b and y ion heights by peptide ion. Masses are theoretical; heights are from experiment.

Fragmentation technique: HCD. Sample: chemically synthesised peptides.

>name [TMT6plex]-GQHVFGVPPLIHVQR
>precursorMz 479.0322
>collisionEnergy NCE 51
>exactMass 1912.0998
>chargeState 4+
| m/e | height | annotation |
| :--- | :--- | :--- |
| 175.12 | 2700 | y1 |
| 270.16 | 1000 | y4²⁺ |
| 276.66 | 5698 | b3²⁺ |
| 287.19 | 3899 | b1 |
| 303.18 | 1300 | y2 |
| 326.19 | 2100 | b4²⁺ |
| 326.70 | 700 | y5²⁺ |
| 399.73 | 800 | b5²⁺ |
| 402.25 | 2300 | y3 |
| 415.25 | 10000 | b2 |
| 428.24 | 2500 | b6²⁺ |
| 431.77 | 200 | y7²⁺ |
| 477.77 | 100 | b7²⁺ |
| 539.30 | 2900 | y4 |
| 552.31 | 7300 | b3 |
| 558.34 | 300 | y10²⁺ |
| 651.38 | 900 | b4 |
| 652.39 | 1899 | y5 |
| 765.47 | 900 | y6 |
| 798.45 | 300 | b5 |
| 855.47 | 500 | b6 |
| 862.53 | 1300 | y7 |
| 959.58 | 300 | y8 |

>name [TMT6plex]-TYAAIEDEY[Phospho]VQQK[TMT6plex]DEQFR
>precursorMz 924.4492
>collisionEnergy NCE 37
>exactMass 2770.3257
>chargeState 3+
| m/e | height | annotation |
| :--- | :--- | :--- |
| 175.12 | 4299 | y1 |
| 322.19 | 1500 | y2 |
| 331.22 | 5698 | b1 |
| 450.25 | 3301 | y3 |
| 494.28 | 4199 | b2 |
| 526.29 | 900 | y6²⁺ |
| 565.32 | 6299 | b3 |
| 579.29 | 10000 | y4 |
| 590.32 | 1500 | y7²⁺ |
| 636.36 | 9399 | b4 |
| 654.35 | 1400 | y8²⁺ |
| 694.32 | 2200 | y5 |
| 703.88 | 1400 | y9²⁺ |
| 749.44 | 5298 | b5 |
| 825.40 | 800 | y10²⁺ |
| 878.48 | 3201 | b6 |
| 889.92 | 2100 | y11²⁺ |
| 947.43 | 1100 | y12²⁺ |
| 993.51 | 6201 | b7 |
| 1011.95 | 400 | y13²⁺ |
| 1039.52 | 600 | b13²⁺ |
| 1051.57 | 900 | y6 |
| 1068.50 | 600 | y14²⁺ |
| 1097.03 | 2000 | b14²⁺ |
| 1104.01 | 1100 | y15²⁺ |
| 1122.55 | 3000 | b8 |
| 1139.53 | 700 | y16²⁺ |
| 1161.55 | 700 | b15²⁺ |
| 1179.63 | 1100 | y7 |
| 1221.06 | 900 | y17²⁺ |
| 1225.58 | 500 | b16²⁺ |
| 1299.11 | 1100 | b17²⁺ |
| 1365.58 | 1000 | b9 |
| 1406.76 | 700 | y9 |
| 1464.65 | 500 | b10 |
| 1592.71 | 300 | b11 |

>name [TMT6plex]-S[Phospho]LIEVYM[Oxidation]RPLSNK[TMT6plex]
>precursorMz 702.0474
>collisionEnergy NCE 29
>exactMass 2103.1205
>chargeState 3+
| m/e | height | annotation |
| :--- | :--- | :--- |
| 376.28 | 6201 | y1 |
| 394.25 | 3301 | y5²⁺ |
| 397.17 | 8198 | b1 |
| 472.30 | 2600 | y6²⁺ |
| 490.32 | 1899 | y2 |
| 510.25 | 500 | b2 |
| 545.82 | 1100 | y7²⁺ |
| 577.35 | 3799 | y3 |
| 623.34 | 3701 | b3 |
| 627.35 | 6099 | y8²⁺ |
| 659.33 | 4299 | b8²⁺ |
| 676.88 | 6802 | y9²⁺ |
| 690.43 | 1100 | y4 |
| 741.40 | 3401 | y10²⁺ |
| 752.38 | 4299 | b4 |
| 787.49 | 10000 | y5 |
| 797.94 | 2300 | y11²⁺ |
| 851.45 | 2900 | b5 |
| 854.49 | 2900 | y12²⁺ |
| 1014.51 | 700 | b6 |

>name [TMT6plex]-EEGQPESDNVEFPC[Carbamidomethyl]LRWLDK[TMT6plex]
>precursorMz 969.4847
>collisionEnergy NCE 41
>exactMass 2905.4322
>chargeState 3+
| m/e | height | annotation |
| :--- | :--- | :--- |
| 359.21 | 4500 | b1 |
| 376.28 | 8198 | y1 |
| 488.26 | 3899 | b2 |
| 491.30 | 1899 | y2 |
| 545.28 | 3799 | b3 |
| 604.39 | 1200 | y3 |
| 658.87 | 1000 | y8²⁺ |
| 673.34 | 10000 | b4 |
| 732.41 | 1801 | y9²⁺ |
| 770.39 | 300 | b5 |
| 790.47 | 1600 | y4 |
| 796.93 | 400 | y10²⁺ |
| 846.46 | 400 | y11²⁺ |
| 899.43 | 1500 | b6 |
| 903.48 | 1000 | y12²⁺ |
| 986.46 | 500 | b7 |
| 1101.49 | 1300 | b8 |
| 1117.56 | 500 | y16²⁺ |
| 1215.53 | 900 | b9 |
| 1266.09 | 400 | b19²⁺ |
| 1314.60 | 300 | b10 |
| 1316.73 | 900 | y8 |
| 1463.80 | 400 | y9 |

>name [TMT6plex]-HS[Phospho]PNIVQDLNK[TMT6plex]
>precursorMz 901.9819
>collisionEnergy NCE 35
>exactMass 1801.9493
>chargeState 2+
| m/e | height | annotation |
| :--- | :--- | :--- |
| 367.23 | 8501 | b1 |
| 376.28 | 8101 | y1 |
| 490.32 | 5601 | y2 |
| 534.23 | 1100 | b2 |
| 603.40 | 10000 | y3 |
| 718.43 | 3401 | y4 |
| 846.49 | 6201 | y5 |
| 945.56 | 4299 | y6 |
| 1058.64 | 1300 | y7 |
| 1172.68 | 900 | y8 |
| 1269.74 | 7500 | y9 |